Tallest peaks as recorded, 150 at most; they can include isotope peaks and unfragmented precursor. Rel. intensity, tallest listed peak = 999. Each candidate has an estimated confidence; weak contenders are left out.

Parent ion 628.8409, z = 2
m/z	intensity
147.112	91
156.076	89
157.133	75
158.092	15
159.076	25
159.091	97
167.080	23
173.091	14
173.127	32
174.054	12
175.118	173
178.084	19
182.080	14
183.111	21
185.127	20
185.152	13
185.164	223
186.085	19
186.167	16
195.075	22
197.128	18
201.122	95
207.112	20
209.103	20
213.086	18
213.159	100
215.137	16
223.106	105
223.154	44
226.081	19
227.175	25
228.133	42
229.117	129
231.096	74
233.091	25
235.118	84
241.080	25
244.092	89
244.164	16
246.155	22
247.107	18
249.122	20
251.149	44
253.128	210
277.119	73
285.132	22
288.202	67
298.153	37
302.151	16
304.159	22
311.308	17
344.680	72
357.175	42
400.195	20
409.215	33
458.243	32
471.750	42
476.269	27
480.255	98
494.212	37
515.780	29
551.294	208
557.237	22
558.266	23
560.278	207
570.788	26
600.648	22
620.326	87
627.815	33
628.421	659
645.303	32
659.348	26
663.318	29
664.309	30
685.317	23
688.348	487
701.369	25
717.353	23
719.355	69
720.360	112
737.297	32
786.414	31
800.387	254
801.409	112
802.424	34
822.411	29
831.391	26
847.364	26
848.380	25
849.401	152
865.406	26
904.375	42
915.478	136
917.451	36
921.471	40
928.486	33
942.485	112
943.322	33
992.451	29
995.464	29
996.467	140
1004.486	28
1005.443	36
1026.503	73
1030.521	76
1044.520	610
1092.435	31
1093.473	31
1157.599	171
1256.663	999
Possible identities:
- VIENLHAAAYR (0.99)
Calculated monoisotopic mass: 1255.6673 Da
Error: -0.1 ppm
Backbone bonds with an ion: 8 of 10
Measured neutral mass: 1255.667 Da
Peptide ends: one end was not made by the enzyme
Peak identities: y1-NH3 = 158.092, y1 = 175.118, a2 = 185.164, a2 iso1 = 186.167, b2 = 213.159, y6 2+ = 344.680, internal IEN = 357.175, y3 = 409.215, y8 2+ = 458.243, y4 = 480.255, y5 = 551.294, y10-NH3 2+ = 570.788, prec-NH3 2+ = 620.326, y6 = 688.348, y8 = 915.478, y9-H2O = 1026.503, y9 = 1044.520, y10 = 1157.599, prec = 1256.663

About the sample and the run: Organism: Homo sapiens. The proteins had been digested by trypsin. MS/MS acquired on Q Exactive. The peak lists were processed by MaxQuant, which moves fragments of known charge to their 1+ m/z.